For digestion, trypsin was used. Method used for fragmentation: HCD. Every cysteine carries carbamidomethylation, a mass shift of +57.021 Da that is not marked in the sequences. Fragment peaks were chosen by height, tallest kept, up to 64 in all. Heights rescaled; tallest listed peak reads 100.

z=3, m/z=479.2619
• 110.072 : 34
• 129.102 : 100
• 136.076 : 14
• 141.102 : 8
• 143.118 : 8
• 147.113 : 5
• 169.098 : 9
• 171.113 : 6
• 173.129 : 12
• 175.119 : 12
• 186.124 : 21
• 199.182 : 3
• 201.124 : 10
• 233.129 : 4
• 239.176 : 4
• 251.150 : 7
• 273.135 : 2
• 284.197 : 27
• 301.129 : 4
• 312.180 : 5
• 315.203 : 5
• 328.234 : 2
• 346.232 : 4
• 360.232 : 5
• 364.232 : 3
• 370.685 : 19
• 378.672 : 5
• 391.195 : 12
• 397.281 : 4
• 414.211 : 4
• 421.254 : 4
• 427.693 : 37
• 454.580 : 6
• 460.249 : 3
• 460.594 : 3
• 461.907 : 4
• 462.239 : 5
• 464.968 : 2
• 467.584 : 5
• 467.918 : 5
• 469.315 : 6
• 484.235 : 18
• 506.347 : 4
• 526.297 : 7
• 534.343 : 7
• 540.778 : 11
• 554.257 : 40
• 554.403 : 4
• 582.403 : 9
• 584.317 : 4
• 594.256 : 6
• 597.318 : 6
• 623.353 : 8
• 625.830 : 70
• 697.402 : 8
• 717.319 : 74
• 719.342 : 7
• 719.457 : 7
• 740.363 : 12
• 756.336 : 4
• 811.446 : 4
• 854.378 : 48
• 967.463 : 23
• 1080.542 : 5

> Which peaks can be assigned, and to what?
ion	m/z
y1	175.119
y3	391.195
y4	554.257
y5	717.319
y6	854.378
y6²⁺	427.693
y7	967.463
y7²⁺	484.235
y8	1080.542
y8²⁺	540.778
y9²⁺	597.318
y10²⁺	625.830
b2	186.124
b5	469.315
b6	582.403
b7	719.457
b7²⁺	360.232
b2-NH3	169.098
a6	554.403
int GL-CO	143.118
int GL	171.113
int LH	251.150
int HY-CO	273.135
int GLI	284.197
int HY	301.129
int ILH	364.232
int GLIL	397.281
int LHY	414.211
imm(H)	110.072
imm(Y)	136.076

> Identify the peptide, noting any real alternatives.
GKGLILHYYSER
Certainty: 0.99

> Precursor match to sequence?
Theoretical m/z 479.2613; mass error +1.3 ppm.

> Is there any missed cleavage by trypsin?
1, located after K2.

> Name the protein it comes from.
Guanylate cyclase soluble subunit beta-1 (GUCY1B1, Q02153), residues 128 to 139.